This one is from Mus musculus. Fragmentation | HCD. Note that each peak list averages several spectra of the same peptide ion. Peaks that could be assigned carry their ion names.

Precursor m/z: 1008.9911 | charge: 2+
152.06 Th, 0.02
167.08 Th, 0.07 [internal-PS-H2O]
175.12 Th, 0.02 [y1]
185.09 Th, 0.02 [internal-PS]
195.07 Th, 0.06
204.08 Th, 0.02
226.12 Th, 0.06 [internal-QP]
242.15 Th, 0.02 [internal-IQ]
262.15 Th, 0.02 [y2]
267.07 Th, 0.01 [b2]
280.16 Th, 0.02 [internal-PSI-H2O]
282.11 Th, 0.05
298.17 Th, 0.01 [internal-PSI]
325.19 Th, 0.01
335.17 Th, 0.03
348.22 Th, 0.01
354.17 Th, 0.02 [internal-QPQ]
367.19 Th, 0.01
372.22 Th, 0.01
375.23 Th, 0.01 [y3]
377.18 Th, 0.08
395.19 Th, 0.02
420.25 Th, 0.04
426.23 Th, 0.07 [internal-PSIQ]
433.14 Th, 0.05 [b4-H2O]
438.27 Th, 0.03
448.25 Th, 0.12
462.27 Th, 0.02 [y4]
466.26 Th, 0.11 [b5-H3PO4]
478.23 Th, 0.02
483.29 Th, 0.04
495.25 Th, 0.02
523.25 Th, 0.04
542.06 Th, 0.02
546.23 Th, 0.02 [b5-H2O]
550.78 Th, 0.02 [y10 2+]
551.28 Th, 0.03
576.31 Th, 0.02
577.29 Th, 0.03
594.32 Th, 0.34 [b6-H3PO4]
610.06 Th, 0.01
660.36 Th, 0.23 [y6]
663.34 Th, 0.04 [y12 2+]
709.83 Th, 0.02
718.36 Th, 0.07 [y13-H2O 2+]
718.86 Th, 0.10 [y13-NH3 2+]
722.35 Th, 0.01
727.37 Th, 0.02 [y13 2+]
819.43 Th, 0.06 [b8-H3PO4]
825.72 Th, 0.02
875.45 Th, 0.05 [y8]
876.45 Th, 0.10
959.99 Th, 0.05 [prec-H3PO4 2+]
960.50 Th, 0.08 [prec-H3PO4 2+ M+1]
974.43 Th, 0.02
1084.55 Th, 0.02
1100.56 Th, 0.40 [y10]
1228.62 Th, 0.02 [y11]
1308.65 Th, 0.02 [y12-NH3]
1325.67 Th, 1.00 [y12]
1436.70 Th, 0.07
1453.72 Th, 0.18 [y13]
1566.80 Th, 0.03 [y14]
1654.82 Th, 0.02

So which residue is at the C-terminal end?
R, that is, arginine.

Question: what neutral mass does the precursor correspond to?
Neutral mass: 2015.968 Da; formula: (m/z − 1.00728) × 2.

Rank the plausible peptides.
VS[+79.9663]PSIQPQPQSQPTSLSR
Estimated probability: 95%